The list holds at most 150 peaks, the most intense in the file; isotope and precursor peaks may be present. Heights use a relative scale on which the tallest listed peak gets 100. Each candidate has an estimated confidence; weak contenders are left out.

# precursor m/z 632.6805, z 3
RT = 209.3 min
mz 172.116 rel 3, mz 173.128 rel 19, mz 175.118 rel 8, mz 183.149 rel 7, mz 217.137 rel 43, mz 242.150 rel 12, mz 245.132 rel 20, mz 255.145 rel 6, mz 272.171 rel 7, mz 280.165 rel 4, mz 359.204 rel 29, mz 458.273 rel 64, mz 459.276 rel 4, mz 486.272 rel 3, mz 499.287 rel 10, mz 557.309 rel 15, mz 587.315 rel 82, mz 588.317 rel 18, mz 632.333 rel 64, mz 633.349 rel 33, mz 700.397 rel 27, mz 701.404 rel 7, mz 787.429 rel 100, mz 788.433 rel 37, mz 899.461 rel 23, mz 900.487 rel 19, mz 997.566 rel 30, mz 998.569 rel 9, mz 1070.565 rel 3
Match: MLAGLALNDPLSIEVSPR
Match probability: 99%
Mods: none | Formula: C83H142N22O26S | Theoretical neutral mass: 1895.0186 Da | Error: +0.5 ppm | Backbone bonds with an ion: 11 of 17 | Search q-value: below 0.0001 | From protein: DEAD-box ATP-dependent RNA helicase RhpA (rhlE-I, Q88DQ7) | Species: Pseudomonas putida | Precursor neutral mass: 1895.020 Da
Assigned peaks:
y1: 175.118
a2: 217.137
int. LAG: 242.150
b2: 245.132
y2-NH3: 255.145
y2: 272.171
y3: 359.204
y4: 458.273
y4 iso1: 459.276
b5: 486.272
y9(2+): 499.287
b6: 557.309
y5: 587.315
y5 iso1: 588.317
y6: 700.397
y6 iso1: 701.404
y7: 787.429
y7 iso1: 788.433
b9: 899.461
y9: 997.566
y9 iso1: 998.569

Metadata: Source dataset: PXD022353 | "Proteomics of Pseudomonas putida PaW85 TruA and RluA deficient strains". Organism: Pseudomonas putida KT2440. Recorded for this sample: strain: PaW85 (KT2440 isogenic); material: whole cells; genotype: wild type; medium: M9 glucose + casamino acids; time: mid-log phase. Peptides were generated by digestion with trypsin. MS instrument: LTQ Orbitrap XL.